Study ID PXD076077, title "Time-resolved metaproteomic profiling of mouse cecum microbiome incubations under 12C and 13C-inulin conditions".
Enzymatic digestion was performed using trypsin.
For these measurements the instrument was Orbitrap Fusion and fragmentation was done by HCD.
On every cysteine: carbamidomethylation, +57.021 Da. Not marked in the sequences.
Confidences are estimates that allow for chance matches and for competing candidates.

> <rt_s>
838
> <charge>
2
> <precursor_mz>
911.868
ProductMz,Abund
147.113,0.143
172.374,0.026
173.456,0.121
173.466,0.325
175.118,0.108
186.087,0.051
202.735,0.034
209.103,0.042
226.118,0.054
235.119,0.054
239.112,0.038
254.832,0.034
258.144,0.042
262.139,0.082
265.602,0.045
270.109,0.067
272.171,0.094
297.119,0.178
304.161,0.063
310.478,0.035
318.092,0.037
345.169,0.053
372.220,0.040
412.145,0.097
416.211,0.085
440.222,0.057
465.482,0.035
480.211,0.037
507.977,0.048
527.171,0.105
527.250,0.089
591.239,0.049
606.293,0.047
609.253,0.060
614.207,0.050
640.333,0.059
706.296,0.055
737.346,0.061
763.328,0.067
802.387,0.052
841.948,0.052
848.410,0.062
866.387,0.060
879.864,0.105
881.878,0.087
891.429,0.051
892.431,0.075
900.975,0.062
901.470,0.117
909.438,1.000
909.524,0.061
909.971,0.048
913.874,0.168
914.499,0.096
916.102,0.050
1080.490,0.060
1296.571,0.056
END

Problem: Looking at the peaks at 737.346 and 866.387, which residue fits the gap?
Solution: The residue matching the gap of 129.041 is glutamate (E), residue mass 129.043.

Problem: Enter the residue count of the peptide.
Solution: 16 residues long.

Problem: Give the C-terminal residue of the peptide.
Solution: Lysine, symbol K.

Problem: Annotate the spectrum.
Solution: 147.113 (y1), 262.139 (y2), 480.211 (y4), 609.253 (y5), 737.346 (y6), 866.387 (y7), 1080.490 (y9), 1296.571 (y11), 706.296 (y12^2), 297.119 (b3), 412.145 (b4), 527.171 (b5), 614.207 (b6), 416.211 (y4-64), 591.239 (y5-18), 802.387 (y7-64), 879.864 (p-64^2), 318.092 (internal-DDS)

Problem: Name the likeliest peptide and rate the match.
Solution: [-17.0265]-QGQDDSEDVEKEM[+15.9949]ADK
Estimated probability: 99%

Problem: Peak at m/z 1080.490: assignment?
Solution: That peak, m/z 1080.490, is y9: the last 9 residues (DVEKEMADK), charge 1+.

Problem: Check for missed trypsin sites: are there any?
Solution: Cleavage did not occur after K11; the total is 1.

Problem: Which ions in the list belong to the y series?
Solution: y1, y2, y4, y5, y6, y7, y9, y11 and y12.